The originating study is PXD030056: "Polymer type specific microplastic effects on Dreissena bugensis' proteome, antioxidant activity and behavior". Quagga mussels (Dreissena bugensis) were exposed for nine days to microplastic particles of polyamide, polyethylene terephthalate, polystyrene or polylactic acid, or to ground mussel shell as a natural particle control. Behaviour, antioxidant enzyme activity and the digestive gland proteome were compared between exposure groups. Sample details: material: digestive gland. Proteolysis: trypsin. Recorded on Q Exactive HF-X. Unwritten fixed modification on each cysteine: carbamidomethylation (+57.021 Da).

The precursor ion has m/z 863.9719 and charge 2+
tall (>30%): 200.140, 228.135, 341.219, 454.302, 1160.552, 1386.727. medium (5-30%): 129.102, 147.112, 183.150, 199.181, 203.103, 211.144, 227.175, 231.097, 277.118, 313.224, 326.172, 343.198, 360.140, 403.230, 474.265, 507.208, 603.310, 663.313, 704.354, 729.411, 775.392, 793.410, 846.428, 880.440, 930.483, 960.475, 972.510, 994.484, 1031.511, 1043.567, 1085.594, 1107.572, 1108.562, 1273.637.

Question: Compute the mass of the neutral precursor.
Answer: Multiplying (m/z − 1.00728) by 2 gives a neutral mass of 1725.929 Da.

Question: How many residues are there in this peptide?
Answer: It has 17 residues.

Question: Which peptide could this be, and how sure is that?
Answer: NLILIEANAATEAGAQK
Conf.: almost certain
Other possibilities: nothing close

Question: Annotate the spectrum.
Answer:
* 147.112 = y1+
* 403.230 = y4+
* 474.265 = y5+
* 603.310 = y6+
* 704.354 = y7+
* 775.392 = y8+
* 846.428 = y9+
* 960.475 = y10+
* 1031.511 = y11+
* 1160.552 = y12+
* 1273.637 = y13+
* 1386.727 = y14+
* 228.135 = b2+
* 341.219 = b3+
* 454.302 = b4+
* 129.102 = y1-H2O+
* 200.140 = a2+
* 313.224 = a3+
* 199.181 = int(LI-CO)
* 227.175 = int(LI)
Likely interfering peptide: TEEFIINSPTLTSM[Oxidation]K, charge 2, m/z 863.93; its peaks: b2+ 231.097, b3+ 360.140, b4+ 507.208, y7+ 793.410, y8+ 880.440, y9+ 994.484, y10+ 1107.572